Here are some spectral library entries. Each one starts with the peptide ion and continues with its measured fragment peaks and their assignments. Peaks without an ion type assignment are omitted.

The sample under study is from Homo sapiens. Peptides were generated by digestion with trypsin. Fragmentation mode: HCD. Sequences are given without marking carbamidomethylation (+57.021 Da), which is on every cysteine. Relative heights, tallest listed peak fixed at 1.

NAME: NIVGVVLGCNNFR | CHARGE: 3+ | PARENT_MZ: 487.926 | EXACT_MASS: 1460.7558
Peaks
120.081   0.86 <imm(F)>, 133.042   0.08 <imm(C(cam))>, 158.092   0.08 <y1-17>, 175.119   1.00 <y1>, 200.139   0.82 <a2>
228.134   0.52 <b2>, 256.166   0.24 <int(VGV)>, 327.203   0.14 <b3>, 384.223   0.19 <b4>, 483.294   0.12 <b5>
550.277   0.27 <y4>, 710.296   0.17 <y5>, 767.323   0.84 <y6>, 880.406   0.28 <y7>
How sure: 99%

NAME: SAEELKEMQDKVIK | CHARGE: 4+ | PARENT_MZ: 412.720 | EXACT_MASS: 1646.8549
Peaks
129.102   0.94 <y1-18>, 130.086   0.29 <y1-17>, 131.082   1.00 <a2>, 147.113   0.40 <y1>, 159.076   0.30 <b2>
173.092   0.35 <int(AE-28)>, 201.087   0.26 <int(AE)>, 231.098   0.12 <int(EE-28)>, 241.083   0.11 <int(EE-18)>, 242.185   0.13 <y2-18>
259.093   0.11 <int(EE)>, 260.197   0.19 <y2>, 359.266   0.11 <y3>, 431.245   0.08 <y7(2+)>, 486.761   0.10 <y8-18(2+)>
487.361   0.08 <y4>, 520.949   0.12 <y13(3+)>, 551.306   0.09 <y9-17(2+)>, 559.815   0.30 <y9(2+)>, 602.385   0.15 <y5>
616.360   0.20 <y10(2+)>, 671.875   0.15 <y11-18(2+)>, 672.370   0.15 <y11-17(2+)>, 680.878   0.20 <y11(2+)>, 730.448   0.09 <y6>
745.397   0.10 <y12(2+)>, 861.484   0.10 <y7>, 972.516   0.09 <y8-18>, 990.528   0.14 <y8>
How sure: 99%